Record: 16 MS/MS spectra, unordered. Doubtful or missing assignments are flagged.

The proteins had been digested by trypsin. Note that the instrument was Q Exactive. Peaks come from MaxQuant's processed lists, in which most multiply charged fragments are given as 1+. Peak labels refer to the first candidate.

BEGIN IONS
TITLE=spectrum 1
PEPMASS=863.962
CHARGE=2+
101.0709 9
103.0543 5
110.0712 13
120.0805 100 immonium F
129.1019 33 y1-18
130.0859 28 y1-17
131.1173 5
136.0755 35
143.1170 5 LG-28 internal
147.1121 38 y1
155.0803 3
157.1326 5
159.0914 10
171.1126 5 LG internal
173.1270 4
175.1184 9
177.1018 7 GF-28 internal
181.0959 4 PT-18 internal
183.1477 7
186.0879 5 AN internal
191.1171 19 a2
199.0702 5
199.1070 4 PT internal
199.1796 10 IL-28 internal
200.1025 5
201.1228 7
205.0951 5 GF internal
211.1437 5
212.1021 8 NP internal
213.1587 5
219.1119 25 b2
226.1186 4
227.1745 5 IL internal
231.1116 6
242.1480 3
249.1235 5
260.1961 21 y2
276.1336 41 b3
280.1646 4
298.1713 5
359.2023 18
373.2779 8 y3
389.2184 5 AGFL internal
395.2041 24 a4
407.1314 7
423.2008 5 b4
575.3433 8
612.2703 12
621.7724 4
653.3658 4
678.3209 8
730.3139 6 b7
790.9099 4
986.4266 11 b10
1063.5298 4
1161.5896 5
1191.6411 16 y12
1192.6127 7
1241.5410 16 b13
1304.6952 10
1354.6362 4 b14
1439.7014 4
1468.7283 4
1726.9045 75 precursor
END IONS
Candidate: FAGFLGDAANPTGILLK with a sodium ion in place of a proton (+21.982 Da); the site is not settled, probability 0.90

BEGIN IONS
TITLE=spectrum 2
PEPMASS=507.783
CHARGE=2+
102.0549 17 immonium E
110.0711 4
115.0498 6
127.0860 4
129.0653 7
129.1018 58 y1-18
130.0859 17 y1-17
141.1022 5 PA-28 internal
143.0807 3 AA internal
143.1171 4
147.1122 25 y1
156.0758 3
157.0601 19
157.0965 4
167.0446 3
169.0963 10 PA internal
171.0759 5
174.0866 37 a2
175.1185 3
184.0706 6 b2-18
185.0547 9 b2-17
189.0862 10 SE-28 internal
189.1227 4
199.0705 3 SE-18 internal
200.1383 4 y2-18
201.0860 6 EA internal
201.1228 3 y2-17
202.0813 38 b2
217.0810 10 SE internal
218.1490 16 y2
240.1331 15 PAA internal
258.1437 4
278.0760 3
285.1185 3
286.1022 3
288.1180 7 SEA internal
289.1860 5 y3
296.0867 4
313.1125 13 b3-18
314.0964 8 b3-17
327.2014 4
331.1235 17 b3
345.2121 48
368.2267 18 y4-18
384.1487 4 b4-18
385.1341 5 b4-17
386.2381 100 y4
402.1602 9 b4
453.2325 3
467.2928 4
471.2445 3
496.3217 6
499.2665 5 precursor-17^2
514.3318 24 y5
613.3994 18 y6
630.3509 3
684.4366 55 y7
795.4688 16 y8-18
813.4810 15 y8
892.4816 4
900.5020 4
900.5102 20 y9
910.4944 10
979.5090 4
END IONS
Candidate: NSEAVKPAAK, probability 0.99
Molecular formula: C43H75N13O15
Explained intensity: 78%
Specificity: one end was not made by the enzyme

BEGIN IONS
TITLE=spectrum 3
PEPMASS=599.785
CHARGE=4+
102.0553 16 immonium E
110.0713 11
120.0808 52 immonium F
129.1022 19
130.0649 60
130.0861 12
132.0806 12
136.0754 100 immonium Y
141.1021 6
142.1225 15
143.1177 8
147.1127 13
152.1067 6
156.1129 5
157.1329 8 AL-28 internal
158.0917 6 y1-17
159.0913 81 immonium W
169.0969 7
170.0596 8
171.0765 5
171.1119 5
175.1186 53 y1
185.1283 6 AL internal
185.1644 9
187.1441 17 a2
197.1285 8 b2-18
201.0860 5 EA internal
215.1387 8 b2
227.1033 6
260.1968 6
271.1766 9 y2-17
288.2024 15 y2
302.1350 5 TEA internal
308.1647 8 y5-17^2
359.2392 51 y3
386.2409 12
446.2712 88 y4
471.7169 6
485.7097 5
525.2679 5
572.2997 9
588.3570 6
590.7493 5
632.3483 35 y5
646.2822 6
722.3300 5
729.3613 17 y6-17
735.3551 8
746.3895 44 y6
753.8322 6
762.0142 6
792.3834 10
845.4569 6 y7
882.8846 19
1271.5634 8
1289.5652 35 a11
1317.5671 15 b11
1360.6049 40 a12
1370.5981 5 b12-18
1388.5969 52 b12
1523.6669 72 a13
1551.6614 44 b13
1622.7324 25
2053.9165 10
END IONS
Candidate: LTEALFQEPSYAYVNWSAIR plus a calcium ion in place of two protons (+37.947 Da), site not determined, probability 0.90

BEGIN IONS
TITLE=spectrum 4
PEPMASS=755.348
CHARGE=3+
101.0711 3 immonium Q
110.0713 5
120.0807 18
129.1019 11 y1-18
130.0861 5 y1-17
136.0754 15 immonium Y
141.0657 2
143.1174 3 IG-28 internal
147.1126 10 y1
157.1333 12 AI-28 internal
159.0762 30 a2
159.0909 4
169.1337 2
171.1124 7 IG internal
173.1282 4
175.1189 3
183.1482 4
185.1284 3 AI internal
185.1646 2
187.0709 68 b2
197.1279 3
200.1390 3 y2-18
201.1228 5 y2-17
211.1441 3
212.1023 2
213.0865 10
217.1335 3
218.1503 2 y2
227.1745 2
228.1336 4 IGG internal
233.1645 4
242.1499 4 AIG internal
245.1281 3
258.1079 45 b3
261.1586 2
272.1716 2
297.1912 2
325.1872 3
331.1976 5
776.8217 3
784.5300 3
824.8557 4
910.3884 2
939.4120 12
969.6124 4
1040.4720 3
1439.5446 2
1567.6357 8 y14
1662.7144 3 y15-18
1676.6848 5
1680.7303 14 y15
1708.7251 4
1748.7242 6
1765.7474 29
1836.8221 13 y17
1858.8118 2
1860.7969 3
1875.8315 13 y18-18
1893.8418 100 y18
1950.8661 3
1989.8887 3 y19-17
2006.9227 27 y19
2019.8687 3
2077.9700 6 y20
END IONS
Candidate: DAAIGGVLGAGVGYYMQQQEAK with a calcium ion in place of two protons (+37.947 Da) (unlocalised), probability 0.40; none of these, probability 0.60

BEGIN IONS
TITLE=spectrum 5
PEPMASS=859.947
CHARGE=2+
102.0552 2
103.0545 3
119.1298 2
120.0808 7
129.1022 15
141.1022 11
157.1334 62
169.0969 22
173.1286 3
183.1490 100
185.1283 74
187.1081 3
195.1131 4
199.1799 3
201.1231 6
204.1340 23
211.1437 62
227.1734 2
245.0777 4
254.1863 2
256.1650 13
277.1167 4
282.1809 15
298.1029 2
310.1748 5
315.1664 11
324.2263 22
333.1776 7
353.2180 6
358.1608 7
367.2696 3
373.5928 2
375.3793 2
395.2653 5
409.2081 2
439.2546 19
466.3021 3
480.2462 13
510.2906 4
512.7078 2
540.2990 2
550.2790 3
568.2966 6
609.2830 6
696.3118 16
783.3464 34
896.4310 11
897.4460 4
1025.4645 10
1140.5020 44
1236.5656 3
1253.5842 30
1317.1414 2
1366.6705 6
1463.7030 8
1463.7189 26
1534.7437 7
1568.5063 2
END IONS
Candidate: no peptide assigned

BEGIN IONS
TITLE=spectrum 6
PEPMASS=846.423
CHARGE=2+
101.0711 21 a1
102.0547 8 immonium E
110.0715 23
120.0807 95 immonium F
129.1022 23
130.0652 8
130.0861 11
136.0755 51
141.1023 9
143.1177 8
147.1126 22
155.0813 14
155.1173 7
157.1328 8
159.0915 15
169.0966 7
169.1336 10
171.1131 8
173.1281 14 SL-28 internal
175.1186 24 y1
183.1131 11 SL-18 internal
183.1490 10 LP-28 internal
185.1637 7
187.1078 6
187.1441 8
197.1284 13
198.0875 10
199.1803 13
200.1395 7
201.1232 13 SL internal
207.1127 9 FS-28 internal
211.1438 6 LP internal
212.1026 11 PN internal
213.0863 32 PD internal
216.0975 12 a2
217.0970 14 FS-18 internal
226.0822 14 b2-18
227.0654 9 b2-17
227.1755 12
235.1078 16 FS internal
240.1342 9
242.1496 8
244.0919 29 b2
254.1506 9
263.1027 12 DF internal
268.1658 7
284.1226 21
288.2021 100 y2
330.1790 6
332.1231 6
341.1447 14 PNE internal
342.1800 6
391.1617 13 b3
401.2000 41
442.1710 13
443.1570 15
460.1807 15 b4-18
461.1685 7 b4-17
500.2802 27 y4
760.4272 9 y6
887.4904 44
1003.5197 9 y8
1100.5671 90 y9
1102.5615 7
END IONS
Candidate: QDFSLPNEFLPDIR as its M+1 isotope, probability 0.99
Molecular formula: C77H115N19O24
Explained intensity: 57%

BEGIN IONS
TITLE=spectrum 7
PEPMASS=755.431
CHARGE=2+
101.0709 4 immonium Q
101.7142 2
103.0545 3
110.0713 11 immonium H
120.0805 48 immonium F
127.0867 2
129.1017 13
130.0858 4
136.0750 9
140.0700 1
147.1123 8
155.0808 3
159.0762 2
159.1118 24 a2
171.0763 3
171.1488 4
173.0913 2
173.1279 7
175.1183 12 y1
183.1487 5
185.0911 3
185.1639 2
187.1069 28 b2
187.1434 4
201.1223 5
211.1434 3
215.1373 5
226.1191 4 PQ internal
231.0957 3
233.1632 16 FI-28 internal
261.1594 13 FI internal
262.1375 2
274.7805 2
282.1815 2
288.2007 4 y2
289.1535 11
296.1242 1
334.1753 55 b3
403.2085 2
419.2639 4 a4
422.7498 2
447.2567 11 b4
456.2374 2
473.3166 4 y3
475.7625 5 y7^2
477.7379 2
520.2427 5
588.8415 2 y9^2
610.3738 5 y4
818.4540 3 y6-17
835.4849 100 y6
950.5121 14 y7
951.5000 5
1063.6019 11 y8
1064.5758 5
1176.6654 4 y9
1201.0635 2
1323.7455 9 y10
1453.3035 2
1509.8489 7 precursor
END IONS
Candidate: SVFIIDPQHK[+57.0215]LR, probability 0.75; none of these, probability 0.25

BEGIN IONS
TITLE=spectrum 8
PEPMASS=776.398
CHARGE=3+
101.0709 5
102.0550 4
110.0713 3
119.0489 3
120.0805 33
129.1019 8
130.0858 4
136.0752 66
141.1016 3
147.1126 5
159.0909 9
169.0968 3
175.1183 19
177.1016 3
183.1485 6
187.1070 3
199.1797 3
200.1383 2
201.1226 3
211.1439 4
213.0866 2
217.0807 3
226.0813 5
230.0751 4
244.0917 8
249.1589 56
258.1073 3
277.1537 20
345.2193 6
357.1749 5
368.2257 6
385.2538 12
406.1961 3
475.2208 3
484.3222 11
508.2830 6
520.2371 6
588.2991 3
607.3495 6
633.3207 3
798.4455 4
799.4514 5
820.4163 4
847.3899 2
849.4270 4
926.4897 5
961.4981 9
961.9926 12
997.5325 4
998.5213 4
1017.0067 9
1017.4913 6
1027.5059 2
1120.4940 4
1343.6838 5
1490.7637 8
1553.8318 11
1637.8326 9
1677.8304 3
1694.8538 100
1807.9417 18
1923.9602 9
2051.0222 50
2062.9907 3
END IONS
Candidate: no peptide assigned

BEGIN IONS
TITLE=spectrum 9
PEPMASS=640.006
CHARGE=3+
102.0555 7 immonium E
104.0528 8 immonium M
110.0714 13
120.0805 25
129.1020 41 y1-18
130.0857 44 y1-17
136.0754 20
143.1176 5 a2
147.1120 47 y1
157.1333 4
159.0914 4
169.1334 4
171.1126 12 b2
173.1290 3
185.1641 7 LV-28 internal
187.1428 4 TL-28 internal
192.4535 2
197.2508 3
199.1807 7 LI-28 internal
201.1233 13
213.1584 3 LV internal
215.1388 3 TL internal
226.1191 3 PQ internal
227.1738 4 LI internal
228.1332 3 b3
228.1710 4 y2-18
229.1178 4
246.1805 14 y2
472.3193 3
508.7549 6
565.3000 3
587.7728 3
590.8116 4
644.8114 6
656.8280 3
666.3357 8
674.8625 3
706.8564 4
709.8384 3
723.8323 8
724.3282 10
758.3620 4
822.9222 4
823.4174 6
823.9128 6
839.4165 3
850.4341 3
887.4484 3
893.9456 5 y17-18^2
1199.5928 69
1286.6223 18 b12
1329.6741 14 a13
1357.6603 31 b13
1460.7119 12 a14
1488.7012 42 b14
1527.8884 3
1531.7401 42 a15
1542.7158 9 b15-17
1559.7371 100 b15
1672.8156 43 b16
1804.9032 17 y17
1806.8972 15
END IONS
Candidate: IGGETLPQPLIEAMALVK and a calcium ion in place of two protons (+37.947 Da), position not fixed by the fragments, probability 0.90

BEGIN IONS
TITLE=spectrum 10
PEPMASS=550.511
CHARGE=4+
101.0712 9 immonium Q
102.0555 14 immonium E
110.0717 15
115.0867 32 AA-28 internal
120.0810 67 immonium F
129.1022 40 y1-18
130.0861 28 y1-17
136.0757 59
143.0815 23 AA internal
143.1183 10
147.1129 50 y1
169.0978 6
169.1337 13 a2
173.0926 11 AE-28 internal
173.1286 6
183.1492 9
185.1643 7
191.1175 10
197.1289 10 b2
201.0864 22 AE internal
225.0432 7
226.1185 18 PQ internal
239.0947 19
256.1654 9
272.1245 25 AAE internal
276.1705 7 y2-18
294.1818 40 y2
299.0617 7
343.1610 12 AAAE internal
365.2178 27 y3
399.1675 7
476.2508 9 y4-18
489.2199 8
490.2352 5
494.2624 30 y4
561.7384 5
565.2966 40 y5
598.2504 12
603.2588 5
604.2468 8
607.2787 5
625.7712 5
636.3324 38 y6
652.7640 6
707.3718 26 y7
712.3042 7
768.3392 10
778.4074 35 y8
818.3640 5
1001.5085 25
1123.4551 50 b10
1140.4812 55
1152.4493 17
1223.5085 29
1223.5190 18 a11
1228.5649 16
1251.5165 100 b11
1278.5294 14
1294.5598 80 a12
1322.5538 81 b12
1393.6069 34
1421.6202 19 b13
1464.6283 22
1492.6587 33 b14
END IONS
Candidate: VPQTTSDEINQAVAAAAEAFK with a calcium ion in place of two protons (+37.947 Da) (unlocalised), probability 0.90

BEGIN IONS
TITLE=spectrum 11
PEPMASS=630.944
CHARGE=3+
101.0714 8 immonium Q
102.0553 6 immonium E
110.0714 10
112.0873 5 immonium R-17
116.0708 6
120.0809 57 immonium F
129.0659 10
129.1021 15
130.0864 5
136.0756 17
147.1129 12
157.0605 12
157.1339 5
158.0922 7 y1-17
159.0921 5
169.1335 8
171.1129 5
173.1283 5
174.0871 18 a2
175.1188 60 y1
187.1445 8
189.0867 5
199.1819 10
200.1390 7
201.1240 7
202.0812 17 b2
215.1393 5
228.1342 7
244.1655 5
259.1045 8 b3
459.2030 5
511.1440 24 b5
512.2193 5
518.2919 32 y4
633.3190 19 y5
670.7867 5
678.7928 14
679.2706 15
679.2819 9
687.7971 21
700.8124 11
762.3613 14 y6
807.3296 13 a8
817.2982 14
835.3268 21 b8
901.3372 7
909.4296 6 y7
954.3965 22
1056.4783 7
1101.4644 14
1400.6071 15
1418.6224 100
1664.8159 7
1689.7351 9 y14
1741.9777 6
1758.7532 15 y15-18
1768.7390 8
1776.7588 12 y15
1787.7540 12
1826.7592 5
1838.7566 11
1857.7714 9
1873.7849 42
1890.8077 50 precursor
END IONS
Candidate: NSGVDPVQFFEDTLER and a calcium ion in place of two protons (+37.947 Da), position not fixed by the fragments, probability 0.90

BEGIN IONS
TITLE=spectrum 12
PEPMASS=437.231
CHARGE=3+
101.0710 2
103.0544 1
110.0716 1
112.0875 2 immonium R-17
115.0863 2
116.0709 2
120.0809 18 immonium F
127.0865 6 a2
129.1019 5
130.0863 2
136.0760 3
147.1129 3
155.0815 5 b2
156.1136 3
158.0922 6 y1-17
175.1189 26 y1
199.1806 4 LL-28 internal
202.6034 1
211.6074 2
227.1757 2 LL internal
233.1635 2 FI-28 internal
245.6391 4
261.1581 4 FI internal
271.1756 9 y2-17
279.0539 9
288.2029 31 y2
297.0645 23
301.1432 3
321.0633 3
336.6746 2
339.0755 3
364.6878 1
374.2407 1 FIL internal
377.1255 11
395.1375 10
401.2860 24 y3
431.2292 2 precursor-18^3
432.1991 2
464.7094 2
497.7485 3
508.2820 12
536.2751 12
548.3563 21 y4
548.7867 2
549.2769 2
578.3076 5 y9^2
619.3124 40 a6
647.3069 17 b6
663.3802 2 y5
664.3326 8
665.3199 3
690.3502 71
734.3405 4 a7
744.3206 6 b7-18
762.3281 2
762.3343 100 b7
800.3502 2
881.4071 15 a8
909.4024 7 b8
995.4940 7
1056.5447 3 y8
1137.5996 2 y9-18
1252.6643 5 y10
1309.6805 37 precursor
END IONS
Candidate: GPVLLEDFILR with a calcium ion in place of two protons (+37.947 Da); the site is not settled, probability 0.90

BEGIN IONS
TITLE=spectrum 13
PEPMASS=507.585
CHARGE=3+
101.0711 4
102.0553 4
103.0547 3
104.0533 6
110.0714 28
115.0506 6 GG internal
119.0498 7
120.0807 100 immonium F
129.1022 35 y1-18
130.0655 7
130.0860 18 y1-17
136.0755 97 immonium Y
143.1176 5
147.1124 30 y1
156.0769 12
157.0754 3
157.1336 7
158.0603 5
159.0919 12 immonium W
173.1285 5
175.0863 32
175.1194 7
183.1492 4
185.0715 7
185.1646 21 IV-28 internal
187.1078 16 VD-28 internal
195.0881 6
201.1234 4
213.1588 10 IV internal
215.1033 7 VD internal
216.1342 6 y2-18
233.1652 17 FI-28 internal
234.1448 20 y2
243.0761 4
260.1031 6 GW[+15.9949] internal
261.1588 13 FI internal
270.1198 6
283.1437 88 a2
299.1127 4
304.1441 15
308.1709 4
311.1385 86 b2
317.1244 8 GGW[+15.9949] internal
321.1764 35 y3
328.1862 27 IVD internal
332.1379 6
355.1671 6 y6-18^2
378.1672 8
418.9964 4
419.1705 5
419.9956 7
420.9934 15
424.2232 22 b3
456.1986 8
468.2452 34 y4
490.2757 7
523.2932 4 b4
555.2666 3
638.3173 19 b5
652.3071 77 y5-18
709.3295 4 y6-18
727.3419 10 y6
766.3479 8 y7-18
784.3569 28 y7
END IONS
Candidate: YFIVDVGGW[+15.9949]FSSK, probability 0.75; none of these, probability 0.25

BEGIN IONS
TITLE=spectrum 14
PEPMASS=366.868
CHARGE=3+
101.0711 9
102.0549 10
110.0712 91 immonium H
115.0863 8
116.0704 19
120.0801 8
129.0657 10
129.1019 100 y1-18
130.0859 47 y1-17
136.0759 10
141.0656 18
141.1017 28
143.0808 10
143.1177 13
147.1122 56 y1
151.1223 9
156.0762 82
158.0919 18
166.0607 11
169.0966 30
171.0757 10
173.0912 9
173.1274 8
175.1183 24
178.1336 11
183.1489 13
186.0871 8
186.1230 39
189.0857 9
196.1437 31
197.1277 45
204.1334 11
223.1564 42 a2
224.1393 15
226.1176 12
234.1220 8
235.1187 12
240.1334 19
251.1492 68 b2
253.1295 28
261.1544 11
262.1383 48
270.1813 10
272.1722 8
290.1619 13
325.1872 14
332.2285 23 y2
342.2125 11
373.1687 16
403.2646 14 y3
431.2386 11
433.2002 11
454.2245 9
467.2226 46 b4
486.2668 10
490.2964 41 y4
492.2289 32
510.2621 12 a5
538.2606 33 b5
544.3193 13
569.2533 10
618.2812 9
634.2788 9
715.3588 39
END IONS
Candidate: HITDAASAK[+57.0215]K, probability 0.75; none of these, probability 0.25

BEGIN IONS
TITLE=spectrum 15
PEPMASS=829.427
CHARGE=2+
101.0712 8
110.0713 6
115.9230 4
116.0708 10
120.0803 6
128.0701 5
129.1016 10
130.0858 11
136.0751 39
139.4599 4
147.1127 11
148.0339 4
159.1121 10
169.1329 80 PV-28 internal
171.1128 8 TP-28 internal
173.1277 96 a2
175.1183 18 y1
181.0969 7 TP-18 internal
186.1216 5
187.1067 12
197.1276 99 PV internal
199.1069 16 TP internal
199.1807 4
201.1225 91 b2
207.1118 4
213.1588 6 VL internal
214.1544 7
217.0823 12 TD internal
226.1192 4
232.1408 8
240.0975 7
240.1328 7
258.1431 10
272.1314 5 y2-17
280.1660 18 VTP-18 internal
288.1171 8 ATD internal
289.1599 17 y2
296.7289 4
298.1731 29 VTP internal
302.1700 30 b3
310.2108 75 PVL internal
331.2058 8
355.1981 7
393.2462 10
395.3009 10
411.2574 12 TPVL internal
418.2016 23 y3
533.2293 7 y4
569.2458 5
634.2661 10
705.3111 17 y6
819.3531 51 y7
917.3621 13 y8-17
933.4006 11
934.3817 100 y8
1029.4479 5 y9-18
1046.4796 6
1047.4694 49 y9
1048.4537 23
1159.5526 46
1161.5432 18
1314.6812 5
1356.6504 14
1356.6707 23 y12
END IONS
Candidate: TVTPVLLN[+0.9840]NATDENR, probability 0.98
Molecular formula: C69H116N20O27
Explained intensity: 71%

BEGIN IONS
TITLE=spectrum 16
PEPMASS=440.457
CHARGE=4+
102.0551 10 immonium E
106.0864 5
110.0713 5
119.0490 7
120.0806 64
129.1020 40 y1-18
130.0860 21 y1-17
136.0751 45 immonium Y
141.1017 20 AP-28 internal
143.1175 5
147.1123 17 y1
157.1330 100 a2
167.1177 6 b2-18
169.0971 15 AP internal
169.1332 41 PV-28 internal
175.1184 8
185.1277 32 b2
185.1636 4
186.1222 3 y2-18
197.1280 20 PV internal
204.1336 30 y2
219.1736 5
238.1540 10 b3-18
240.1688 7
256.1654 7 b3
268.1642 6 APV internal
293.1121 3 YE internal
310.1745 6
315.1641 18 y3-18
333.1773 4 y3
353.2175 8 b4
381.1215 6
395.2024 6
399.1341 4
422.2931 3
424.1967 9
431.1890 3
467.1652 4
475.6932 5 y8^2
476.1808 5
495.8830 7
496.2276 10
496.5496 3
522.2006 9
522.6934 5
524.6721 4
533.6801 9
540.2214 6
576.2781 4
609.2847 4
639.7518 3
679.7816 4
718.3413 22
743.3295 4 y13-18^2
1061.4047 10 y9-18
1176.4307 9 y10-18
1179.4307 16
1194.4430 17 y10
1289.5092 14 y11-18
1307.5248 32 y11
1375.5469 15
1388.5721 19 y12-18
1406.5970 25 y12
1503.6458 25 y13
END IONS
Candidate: AIAPVLDELSSEYEGK with a calcium ion in place of two protons (+37.947 Da); the site is not settled, probability 0.90